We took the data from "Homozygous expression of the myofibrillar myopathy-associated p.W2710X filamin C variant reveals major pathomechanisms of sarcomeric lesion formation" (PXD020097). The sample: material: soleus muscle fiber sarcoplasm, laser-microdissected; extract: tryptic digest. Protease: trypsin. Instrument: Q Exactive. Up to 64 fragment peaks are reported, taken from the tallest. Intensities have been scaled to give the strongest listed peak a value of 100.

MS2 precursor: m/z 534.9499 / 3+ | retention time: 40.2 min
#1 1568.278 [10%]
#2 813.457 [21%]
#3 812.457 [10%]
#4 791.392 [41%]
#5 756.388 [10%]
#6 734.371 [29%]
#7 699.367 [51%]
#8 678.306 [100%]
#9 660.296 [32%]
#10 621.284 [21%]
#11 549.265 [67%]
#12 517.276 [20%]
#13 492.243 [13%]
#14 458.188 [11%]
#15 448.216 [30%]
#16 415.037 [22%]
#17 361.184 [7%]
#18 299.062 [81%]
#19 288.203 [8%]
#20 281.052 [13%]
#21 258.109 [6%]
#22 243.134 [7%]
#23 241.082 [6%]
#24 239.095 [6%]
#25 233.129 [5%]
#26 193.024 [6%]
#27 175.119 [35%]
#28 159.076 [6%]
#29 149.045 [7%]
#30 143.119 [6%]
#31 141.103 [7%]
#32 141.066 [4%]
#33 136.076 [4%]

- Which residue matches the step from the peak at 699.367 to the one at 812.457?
  It works out to 113.090, which fits leucine or isoleucine (L/I) (residue mass 113.084).

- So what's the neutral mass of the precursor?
  1601.828 Da [(m/z − 1.00728) × 3].

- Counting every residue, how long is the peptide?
  The peptide has 13 residues.

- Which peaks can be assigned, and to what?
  {"y1": 175.119, "y2": 361.184, "y3": 448.216, "y4": 549.265, "y5": 678.306, "y6": 791.392, "b6": 699.367, "b7": 812.457, "y5-H2O": 660.296, "EL internal": 243.134, "EQ internal": 258.109, "AEQE internal": 458.188}

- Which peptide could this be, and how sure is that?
  KLAEQELIETSE[Carbamidomethyl]R
How sure: 90%
Alternative assignments: -